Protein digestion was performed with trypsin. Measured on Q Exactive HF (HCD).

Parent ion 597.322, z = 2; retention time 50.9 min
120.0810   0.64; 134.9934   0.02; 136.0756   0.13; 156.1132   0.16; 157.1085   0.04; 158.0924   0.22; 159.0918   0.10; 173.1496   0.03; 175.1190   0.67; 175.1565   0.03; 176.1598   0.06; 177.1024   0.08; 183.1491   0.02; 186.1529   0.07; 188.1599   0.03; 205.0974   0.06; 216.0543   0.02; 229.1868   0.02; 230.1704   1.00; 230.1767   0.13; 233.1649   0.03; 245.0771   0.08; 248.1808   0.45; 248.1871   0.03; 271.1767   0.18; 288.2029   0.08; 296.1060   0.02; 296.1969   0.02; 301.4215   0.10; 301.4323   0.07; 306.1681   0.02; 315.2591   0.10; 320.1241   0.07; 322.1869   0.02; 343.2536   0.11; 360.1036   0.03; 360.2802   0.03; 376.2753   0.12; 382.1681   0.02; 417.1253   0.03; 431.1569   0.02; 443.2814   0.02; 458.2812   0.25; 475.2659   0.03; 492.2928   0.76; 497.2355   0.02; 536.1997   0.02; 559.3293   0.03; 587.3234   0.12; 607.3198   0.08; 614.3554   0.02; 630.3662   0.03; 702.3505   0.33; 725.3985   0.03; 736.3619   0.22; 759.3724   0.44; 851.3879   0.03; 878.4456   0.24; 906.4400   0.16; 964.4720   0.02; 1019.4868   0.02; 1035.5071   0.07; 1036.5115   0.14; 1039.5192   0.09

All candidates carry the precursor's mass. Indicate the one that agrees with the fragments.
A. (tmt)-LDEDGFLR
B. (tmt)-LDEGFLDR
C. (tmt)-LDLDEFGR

It's A: (tmt)-LDEDGFLR.

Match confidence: 99%
Fragment annotation: 175.1190 [y1], 288.2029 [y2], 492.2928 [y4], 607.3198 [y5], 736.3619 [y6], 851.3879 [y7], 343.2536 [b1], 458.2812 [b2], 587.3234 [b3], 702.3505 [b4], 759.3724 [b5], 906.4400 [b6], 157.1085 [y1-H2O], 158.0924 [y1-NH3], 271.1767 [y2-NH3], 475.2659 [y4-NH3], 315.2591 [a1], 559.3293 [a3], 878.4456 [a6], 177.1024 [int. GF-CO], 205.0974 [int. GF], 245.0771 [int. DE], 320.1241 [int. DGF], 360.1036 [int. DED], 417.1253 [int. DEDG], 120.0810 [immonium F], 230.1704 [intact tag]